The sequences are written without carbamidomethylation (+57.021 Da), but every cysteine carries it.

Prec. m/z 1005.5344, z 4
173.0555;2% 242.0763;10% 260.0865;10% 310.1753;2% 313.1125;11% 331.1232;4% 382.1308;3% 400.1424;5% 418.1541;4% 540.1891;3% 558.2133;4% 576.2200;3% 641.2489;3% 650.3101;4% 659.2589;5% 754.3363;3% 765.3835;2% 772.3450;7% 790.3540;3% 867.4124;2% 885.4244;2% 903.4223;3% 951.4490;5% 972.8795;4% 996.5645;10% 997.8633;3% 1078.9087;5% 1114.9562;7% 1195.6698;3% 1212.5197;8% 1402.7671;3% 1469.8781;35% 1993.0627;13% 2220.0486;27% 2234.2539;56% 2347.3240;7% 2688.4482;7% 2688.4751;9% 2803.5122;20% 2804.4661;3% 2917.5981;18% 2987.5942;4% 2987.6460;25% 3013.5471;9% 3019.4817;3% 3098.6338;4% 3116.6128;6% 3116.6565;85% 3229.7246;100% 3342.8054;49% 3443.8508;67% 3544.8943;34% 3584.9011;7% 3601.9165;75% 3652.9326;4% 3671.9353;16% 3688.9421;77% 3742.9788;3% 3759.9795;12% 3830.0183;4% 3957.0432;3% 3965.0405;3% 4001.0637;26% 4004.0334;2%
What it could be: no peptide assigned
Neutral mass: 4018.108 Da

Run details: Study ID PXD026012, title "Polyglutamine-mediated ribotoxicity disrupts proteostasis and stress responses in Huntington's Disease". Species listed for the study: Homo sapiens and Mus musculus. Sample conditions: method: HCD, Orbitrap MS/MS peak list (MaxQuant). Digestion was done with trypsin. Fragments with a clear isotope pattern were recalculated as singly charged ions.